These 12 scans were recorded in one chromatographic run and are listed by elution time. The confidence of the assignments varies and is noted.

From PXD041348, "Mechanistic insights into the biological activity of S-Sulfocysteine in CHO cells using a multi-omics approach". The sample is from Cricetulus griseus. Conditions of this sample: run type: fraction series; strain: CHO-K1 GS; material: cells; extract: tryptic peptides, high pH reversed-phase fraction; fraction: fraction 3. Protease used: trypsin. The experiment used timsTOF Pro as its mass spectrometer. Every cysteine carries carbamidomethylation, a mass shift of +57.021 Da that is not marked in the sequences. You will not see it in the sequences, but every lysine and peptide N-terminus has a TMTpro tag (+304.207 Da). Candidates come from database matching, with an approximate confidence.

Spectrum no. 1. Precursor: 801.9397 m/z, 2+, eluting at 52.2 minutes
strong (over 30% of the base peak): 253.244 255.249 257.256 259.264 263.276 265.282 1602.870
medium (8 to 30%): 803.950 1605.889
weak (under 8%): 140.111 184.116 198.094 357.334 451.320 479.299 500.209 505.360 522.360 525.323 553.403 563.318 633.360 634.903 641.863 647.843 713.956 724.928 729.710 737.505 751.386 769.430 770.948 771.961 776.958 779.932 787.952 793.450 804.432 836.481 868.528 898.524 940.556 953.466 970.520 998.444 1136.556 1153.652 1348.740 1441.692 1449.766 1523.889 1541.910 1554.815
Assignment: GGGSSTMAQAK
Probability correct: 60%
Observed mass: 1601.865 Da
Fragment assignments: y1 = 451.320, y2 = 522.360, b4 = 563.318, b6 = 751.386, b8 = 953.466, prec = 1602.870

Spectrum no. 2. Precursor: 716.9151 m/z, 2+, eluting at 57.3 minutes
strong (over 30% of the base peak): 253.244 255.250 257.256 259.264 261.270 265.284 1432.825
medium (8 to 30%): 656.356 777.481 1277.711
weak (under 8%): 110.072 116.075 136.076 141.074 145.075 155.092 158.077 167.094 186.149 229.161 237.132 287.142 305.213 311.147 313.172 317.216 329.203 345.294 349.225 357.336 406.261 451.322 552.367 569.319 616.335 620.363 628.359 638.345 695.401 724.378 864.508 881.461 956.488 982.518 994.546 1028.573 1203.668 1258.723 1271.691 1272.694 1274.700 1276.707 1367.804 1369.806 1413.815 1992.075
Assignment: TYSPQTK
Probability correct: 65%
Observed mass: 1431.816 Da
Fragment assignments: immonium Y = 136.076, tag ion = 305.213, b1 = 406.261, y1 = 451.322, y2 = 552.367, b2 = 569.319, a3 = 628.359, b3-18 = 638.345, b3 = 656.356, y4 = 777.481, y5 = 864.508, b5 = 881.461, b6 = 982.518, prec = 1432.825

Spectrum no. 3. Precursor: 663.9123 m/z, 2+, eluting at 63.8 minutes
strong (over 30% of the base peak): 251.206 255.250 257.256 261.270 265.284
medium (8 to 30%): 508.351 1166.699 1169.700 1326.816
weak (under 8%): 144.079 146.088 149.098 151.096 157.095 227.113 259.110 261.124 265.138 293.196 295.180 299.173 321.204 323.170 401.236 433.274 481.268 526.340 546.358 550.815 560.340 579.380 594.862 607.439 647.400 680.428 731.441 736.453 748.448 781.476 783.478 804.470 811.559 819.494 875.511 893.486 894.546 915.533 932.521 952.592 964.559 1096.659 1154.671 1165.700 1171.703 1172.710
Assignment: QLTTAGK
Probability correct: 80%
Observed mass: 1325.810 Da
Fragment assignments: b1 = 433.274, b2 = 546.358, y3 = 579.380, b3 = 647.400, y4 = 680.428, b4 = 748.448, y5 = 781.476, b5 = 819.494

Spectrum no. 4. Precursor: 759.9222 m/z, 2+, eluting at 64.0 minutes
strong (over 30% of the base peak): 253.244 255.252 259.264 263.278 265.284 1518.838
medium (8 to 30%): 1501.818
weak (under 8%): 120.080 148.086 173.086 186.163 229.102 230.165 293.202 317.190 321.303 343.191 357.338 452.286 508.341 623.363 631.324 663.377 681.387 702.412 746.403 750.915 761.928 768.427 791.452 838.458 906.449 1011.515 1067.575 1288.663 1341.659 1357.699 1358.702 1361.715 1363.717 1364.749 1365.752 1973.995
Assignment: FTQSQN[+0.9840]GK
Probability correct: 70%
Observed mass: 1517.830 Da
Fragment assignments: immonium F = 120.080, b1 = 452.286, y2 = 508.341, y3 = 623.363, b3-18 = 663.377, b3 = 681.387, prec-18^2+ = 750.915, b4 = 768.427, y5 = 838.458, b6 = 1011.515, y7 = 1067.575, prec = 1518.838

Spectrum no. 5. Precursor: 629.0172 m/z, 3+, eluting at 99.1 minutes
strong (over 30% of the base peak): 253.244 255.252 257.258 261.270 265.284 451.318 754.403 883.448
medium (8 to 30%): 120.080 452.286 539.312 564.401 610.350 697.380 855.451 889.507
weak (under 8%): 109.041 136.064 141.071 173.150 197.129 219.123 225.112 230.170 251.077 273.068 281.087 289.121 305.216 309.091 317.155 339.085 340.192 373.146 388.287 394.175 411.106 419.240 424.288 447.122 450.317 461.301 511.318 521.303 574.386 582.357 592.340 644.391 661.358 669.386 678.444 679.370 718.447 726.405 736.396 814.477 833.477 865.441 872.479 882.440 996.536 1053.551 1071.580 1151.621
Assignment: FSASGELGNGN[-17.0265]IK
Probability correct: 40%
Not ruled out: FSASGELGN[-17.0265]GNIK (35%)
The doubt is over which residue is modified.
Observed mass: 1884.030 Da
Fragment assignments (top candidate): immonium F = 120.080, tag ion = 305.216, a1 = 424.288, y1 = 451.318, b1 = 452.286, a2 = 511.318, b2-18 = 521.303, b2 = 539.312, y2 = 564.401, a3 = 582.357, b3-18 = 592.340, b3 = 610.350, y3-17 = 644.391, a4 = 669.386, b4-18 = 679.370, b4 = 697.380, y4 = 718.447, a5 = 726.405, b5-18 = 736.396, b5 = 754.403, a6 = 855.451, b6-18 = 865.441, y6-17 = 872.479, b6 = 883.448, y6 = 889.507, b7 = 996.536, b8 = 1053.551

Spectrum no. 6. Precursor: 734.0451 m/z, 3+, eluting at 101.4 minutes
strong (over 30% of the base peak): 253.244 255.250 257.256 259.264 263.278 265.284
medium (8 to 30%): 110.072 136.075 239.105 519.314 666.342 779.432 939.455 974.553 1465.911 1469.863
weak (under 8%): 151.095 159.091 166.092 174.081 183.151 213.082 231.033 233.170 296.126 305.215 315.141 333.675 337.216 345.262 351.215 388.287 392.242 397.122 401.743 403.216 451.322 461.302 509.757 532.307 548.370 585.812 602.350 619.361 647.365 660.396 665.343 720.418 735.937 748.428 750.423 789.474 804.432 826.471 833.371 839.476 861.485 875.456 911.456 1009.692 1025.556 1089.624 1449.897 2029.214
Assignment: DVM[+15.9949]ICPDTSLED[-18.0106]AK
Probability correct: 25%
Observed mass: 2199.113 Da
Fragment assignments: tag ion = 305.215, a1 = 392.242, y1 = 451.322, b2 = 519.314, y3-17 = 602.350, b3 = 666.342, y4 = 748.428, b4 = 779.432, y5 = 861.485, b5 = 939.455

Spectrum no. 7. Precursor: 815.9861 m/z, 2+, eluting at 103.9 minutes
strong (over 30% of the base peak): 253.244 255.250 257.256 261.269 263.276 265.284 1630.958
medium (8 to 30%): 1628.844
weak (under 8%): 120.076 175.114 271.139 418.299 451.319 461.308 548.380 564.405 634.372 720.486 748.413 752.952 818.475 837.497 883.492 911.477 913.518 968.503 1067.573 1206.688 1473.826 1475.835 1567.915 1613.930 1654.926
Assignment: LSENYGVLK
Probability correct: 90%
Observed mass: 1629.958 Da
Fragment assignments: b1 = 418.299, y1 = 451.319, y2 = 564.405, b3 = 634.372, y4 = 720.486, b4 = 748.413, b5 = 911.477, b6 = 968.503, b7 = 1067.573, prec = 1630.958

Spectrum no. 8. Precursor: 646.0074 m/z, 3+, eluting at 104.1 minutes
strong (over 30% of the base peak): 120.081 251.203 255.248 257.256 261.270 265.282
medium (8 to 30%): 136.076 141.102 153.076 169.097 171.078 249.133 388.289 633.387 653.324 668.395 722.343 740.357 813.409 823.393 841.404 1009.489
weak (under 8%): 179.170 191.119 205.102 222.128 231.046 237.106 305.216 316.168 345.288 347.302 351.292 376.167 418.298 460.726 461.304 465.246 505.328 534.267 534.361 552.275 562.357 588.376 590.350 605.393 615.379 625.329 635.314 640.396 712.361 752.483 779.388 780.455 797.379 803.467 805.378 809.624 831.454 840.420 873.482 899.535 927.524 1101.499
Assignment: CSTSTPAFFAE[-18.0106]K
Probability correct: 90%
Observed mass: 1935.000 Da
Fragment assignments: immonium F = 120.081, tag ion = 305.216, b1 = 465.246, b2-18 = 534.267, b2 = 552.275, y2 = 562.357, y3-18 = 615.379, a3 = 625.329, y3 = 633.387, b3-18 = 635.314, b3 = 653.324, a4 = 712.361, b4-18 = 722.343, b4 = 740.357, y4 = 780.455, a5 = 813.409, b5-18 = 823.393, b5 = 841.404, y5 = 927.524, b7 = 1009.489

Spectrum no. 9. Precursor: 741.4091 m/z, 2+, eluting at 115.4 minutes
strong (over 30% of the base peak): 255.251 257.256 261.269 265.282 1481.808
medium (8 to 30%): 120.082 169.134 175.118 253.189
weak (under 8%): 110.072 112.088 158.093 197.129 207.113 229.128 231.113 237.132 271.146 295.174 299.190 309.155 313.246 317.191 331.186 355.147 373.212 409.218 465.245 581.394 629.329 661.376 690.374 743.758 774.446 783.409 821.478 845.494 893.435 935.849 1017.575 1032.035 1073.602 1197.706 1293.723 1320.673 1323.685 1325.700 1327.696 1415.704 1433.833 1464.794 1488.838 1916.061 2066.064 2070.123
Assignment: CPVIAIDSFR
Probability correct: 80%
Observed mass: 1480.804 Da
Fragment assignments: immonium R-17 = 112.088, immonium F = 120.082, y1-17 = 158.093, y1 = 175.118, y3 = 409.218, b1 = 465.245, b3 = 661.376, b4 = 774.446, b5 = 845.494, y9 = 1017.575, b7 = 1073.602, prec = 1481.808

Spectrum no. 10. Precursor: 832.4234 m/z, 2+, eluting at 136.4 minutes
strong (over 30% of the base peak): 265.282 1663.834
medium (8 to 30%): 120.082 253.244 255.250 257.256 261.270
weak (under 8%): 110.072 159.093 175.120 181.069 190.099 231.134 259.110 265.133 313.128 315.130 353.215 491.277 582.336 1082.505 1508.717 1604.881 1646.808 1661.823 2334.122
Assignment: ADQNFSDFLFR
Probability correct: 70%
Observed mass: 1662.832 Da
Fragment assignments: immonium F = 120.082, y1 = 175.120, b2 = 491.277, y4 = 582.336, b7 = 1082.505, prec = 1663.834

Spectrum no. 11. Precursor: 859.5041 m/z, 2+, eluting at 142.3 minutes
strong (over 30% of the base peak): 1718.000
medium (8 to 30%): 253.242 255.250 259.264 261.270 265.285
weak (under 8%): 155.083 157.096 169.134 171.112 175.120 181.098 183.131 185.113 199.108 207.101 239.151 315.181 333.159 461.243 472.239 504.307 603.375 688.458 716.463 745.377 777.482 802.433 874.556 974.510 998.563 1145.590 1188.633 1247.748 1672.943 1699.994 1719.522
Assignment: LLTLEVPGVTESR
Probability correct: 65%
Observed mass: 1716.994 Da
Fragment assignments: y1 = 175.120, y7 = 745.377, b5 = 874.556, prec = 1718.000

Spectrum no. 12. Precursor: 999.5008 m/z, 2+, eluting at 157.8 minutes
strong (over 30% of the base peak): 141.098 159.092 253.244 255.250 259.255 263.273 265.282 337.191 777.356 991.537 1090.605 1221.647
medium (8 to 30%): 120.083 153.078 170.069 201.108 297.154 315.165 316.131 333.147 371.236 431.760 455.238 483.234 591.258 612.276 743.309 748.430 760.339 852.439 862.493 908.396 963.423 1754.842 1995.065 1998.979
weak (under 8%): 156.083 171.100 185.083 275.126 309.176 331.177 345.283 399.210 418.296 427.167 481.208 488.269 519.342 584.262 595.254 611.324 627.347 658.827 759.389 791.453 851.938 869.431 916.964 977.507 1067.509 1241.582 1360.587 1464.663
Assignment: ITGTNAEVMPAQWEF
Probability correct: 99%
Observed mass: 1996.987 Da
Fragment assignments: immonium F = 120.083, immonium W = 159.092, PAQ internal = 297.154, b1 = 418.296, y3 = 481.208, PAQW internal = 483.234, b2 = 519.342, y4-18 = 591.258, PAQWE internal = 612.276, y6 = 777.356, b5 = 791.453, b6 = 862.493, y7 = 908.396, b7 = 991.537, b8 = 1090.605, b9 = 1221.647